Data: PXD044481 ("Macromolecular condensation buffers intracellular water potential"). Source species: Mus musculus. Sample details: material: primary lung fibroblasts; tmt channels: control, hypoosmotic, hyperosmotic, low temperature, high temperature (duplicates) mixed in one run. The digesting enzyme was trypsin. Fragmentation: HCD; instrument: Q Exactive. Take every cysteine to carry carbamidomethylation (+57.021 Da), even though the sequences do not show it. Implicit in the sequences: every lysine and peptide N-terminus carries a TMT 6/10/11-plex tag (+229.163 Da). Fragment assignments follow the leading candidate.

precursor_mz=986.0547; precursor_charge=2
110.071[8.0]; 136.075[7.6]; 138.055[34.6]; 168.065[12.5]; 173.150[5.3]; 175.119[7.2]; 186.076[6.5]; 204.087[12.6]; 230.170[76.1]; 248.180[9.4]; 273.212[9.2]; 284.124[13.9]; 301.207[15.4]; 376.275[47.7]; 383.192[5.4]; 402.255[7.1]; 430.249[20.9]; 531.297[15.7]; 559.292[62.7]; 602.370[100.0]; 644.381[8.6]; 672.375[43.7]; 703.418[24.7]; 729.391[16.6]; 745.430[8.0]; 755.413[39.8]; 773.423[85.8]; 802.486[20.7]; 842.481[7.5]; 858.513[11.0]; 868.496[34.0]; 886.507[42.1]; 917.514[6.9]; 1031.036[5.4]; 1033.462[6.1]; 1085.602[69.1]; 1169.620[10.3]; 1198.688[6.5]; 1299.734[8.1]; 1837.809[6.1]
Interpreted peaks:
ion	m/z
intact tag	230.170
a1+	273.212
int PAD	284.124
b1+	301.207
y1+	376.275
int PADV	383.192
a2+	402.255
b2+	430.249
a3+	531.297
b3+	559.292
y3+	602.370
a4+	644.381
b4+	672.375
y4+	703.418
a5+	745.430
b5-H2O+	755.413
b5+	773.423
y5+	802.486
a6+	858.513
b6-H2O+	868.496
b6+	886.507
y6+	917.514
y8+	1085.602
b9+	1169.620
y9+	1198.688
y10+	1299.734
Sequence: AEEITIPADVTPEK (prob. 0.99)
PTMs: only the fixed ones
Calculated monoisotopic mass: 1970.0978 Da
Backbone bonds with an ion: 11 of 13
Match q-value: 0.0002
Protein: Mitochondrial Rho GTPase 2 (Rhot2, Q8JZN7)
Taxon: Mus musculus
Neutral mass: 1970.095 Da